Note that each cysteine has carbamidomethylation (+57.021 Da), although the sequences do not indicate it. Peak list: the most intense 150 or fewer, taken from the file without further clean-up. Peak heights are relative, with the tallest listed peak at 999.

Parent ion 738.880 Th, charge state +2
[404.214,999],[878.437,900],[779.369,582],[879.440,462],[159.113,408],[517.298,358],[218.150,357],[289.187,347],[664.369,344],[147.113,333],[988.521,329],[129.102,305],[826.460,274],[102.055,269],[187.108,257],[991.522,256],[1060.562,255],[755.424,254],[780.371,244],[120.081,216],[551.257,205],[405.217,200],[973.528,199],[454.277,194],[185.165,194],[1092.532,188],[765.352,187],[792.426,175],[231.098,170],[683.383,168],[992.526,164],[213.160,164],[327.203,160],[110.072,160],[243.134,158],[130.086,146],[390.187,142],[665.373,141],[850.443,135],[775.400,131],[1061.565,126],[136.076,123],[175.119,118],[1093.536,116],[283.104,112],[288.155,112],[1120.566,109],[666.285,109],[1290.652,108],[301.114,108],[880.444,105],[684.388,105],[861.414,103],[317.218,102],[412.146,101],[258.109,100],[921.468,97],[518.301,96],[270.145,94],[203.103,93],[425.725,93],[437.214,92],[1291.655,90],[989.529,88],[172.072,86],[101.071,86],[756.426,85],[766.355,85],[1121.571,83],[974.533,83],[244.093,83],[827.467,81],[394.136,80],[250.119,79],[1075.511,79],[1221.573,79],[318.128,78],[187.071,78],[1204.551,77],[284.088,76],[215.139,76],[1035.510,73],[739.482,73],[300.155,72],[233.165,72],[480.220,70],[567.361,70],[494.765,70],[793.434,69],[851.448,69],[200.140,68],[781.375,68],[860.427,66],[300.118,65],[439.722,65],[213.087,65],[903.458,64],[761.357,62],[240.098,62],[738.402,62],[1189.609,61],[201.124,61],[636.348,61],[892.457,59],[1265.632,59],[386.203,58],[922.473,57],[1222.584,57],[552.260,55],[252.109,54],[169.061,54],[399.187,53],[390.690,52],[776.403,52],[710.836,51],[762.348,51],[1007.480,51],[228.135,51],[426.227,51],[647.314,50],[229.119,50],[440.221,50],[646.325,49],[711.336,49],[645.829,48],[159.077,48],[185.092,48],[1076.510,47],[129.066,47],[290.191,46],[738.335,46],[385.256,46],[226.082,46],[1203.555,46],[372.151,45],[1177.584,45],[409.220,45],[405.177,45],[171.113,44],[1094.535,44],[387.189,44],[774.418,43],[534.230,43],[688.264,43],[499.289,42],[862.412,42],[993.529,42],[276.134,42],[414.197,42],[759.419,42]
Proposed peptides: {"SVTESFAGMIHGLK": "confident, 99%"}
Theoretical neutral mass: 1475.7442 Da
Explained intensity: 25%
Bond coverage: 10 of 13
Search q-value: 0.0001
Source protein: Cis-aconitate decarboxylase (Acod1, P54987)
Protein's organism: Mus musculus
Order not fixed by the main ion series: S1-V2, G8-M9, G12-L13
Explained peaks: 102.055 is imm. E, 110.072 is imm. H, 120.081 is imm. F, 129.102 is y(1)-H2O+, 130.086 is y(1)-NH3+, 147.113 is y(1)+, 159.113 is a(2)+, 187.108 is b(2)+, 270.145 is b(3)-H2O+, 276.134 is FAG internal, 288.155 is b(3)+, 300.118 is TES-H2O internal, 317.218 is y(3)+, 318.128 is TES internal, 399.187 is b(4)-H2O+, 454.277 is y(4)+, 567.361 is y(5)+, 645.829 is y(12)++, 646.325 is y(12)++ isotope, 755.424 is y(7)+, 756.426 is y(7)+ isotope, 826.460 is y(8)+, 827.467 is y(8)+ isotope, 973.528 is y(9)+, 974.533 is y(9)+ isotope, 1060.562 is y(10)+, 1061.565 is y(10)+ isotope, 1189.609 is y(11)+, 1290.652 is y(12)+, 1291.655 is y(12)+ isotope

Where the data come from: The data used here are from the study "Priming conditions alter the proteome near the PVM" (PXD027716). Sample from Mus musculus. Conditions of this sample: strain: T. gondii ME49 expressing GFP and luciferase; material: bone marrow-derived dendritic cells; treatment: Toxoplasma gondii infection; time: 2 h post-infection. Digest: trypsin. How were the spectra acquired? On Q Exactive HF, using HCD.